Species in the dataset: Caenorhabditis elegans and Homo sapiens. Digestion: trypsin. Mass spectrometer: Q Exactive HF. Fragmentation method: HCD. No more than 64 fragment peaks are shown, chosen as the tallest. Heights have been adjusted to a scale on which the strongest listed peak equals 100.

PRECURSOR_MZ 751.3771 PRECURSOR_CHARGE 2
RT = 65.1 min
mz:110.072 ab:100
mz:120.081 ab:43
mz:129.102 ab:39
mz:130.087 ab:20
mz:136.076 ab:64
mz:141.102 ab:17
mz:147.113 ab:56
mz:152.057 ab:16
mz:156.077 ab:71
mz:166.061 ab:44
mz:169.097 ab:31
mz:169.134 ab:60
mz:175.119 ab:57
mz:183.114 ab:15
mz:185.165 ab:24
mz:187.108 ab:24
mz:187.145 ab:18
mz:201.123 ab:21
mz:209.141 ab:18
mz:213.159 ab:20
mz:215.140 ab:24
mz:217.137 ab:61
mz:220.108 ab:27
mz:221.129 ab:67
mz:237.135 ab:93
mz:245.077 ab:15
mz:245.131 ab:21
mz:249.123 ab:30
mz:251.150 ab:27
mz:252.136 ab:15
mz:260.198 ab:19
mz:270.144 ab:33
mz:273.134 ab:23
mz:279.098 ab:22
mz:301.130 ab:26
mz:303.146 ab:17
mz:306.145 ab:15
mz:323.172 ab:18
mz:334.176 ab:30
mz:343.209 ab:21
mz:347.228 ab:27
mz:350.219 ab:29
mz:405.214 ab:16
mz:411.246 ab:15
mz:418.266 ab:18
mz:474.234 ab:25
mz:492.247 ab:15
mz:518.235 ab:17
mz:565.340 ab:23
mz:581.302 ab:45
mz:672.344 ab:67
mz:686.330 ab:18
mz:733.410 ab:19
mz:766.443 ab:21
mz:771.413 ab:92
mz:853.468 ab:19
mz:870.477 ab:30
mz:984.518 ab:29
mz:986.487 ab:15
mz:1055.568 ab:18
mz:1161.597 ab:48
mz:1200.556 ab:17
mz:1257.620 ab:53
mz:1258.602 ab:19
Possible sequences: {"LMSDANVVSQNPAR": "very high, 99%"}
Calculated mass: 1500.7355 Da
Intensity explained: 24%
Bonds covered: 8 of 13
Source protein: Serine/threonine-protein kinase plk-1 (plk-1, P34331)
Taxon: Caenorhabditis elegans
Precursor neutral mass: 1500.740 Da
Residues the ladder does not order: L1-M2, S3-D4, S9-N11, P12-A13
Peak annotations: 771.413 (y7+); 672.344 (y6+); 217.137 (a2+); 175.119 (y1+); 1257.620 (y12+); 870.477 (y8+); 984.518 (y9+); 343.209 (y3+); 245.131 (b2+); 853.468 (y8-NH3+); 1055.568 (y10+); 686.330 (y13-NH3++); 518.235 (b5+)